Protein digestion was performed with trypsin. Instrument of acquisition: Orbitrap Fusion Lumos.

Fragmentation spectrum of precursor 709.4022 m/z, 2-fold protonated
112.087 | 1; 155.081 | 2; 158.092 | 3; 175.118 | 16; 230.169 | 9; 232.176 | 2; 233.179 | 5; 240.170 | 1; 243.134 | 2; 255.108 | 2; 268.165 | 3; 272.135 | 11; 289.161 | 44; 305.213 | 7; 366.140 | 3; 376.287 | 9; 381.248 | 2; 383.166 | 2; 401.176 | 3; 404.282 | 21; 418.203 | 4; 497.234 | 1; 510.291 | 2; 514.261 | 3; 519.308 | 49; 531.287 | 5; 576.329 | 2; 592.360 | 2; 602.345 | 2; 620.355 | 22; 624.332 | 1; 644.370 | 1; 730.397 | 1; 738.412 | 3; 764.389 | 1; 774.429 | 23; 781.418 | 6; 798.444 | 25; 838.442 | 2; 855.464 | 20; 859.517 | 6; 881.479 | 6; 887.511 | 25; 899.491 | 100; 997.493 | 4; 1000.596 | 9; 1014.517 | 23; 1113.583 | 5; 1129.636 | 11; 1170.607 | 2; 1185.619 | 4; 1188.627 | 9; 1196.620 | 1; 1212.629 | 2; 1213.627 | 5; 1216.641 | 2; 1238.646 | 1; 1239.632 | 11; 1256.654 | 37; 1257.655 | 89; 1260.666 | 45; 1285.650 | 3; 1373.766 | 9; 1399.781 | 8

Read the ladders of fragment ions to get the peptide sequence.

For precursor m/z 709.4022 and charge 2+: neutral mass 1416.790 Da.

y series, C-terminal residue first, counted from water plus a proton (19.018):
y1 175.118: +156.100 = R
y2 289.161: +114.043 = N
y3 418.203: +129.042 = E
y4 531.287: +113.084 = L/I
y5 644.370: +113.083 = L/I
y7 798.444: +154.074 = possibly G + P (order not shown)
y8 899.491: +101.047 = T
y9 1014.517: +115.026 = D
Difference between MH+ and the last y ion: 403.28 = V with the terminal +304.21

Start at 1.007 (a proton) and follow the b series from the N-terminus:
b1 404.282: +403.275 = V with the terminal +304.21
b2 519.308: +115.026 = D
b3 620.355: +101.047 = T
b5 774.429: +154.074 = possibly G + P (order not shown)
b6 887.511: +113.082 = L/I
b7 1000.596: +113.085 = L/I
b8 1129.636: +129.040 = E
The gap from the last b ion to the whole peptide (MH+, less water) is 270.15, which corresponds to possibly N + R (order not shown)

Reading, N- to C-terminus: [+304.2071]-VDT{154.074}LLENR (unresolved stretches are given as masses). Mass does not tell L from I, so L stands for either.

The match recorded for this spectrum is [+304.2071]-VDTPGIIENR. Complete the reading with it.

PG accounts for the 154.074 gap (calc. 154.074).
The peptide's calculated mass is 1416.790 Da.

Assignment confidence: 0.99
Fragment annotation:
112.087 imm R-NH3
155.081 internal PG
158.092 y1-NH3
175.118 y1
243.134 internal IE
268.165 internal PGI
272.135 y2-NH3
289.161 y2
305.213 intact tag
376.287 a1
381.248 internal PGII
401.176 y3-NH3
404.282 b1
418.203 y3
510.291 internal PGIIE
514.261 y4-NH3
519.308 b2
531.287 y4
592.360 a3
602.345 b3-H2O
620.355 b3
624.332 internal PGIIEN
644.370 y5
774.429 b5
781.418 y7-NH3
798.444 y7
859.517 a6
881.479 y8-H2O
887.511 b6
899.491 y8
997.493 y9-NH3
1000.596 b7
1014.517 y9
1129.636 b8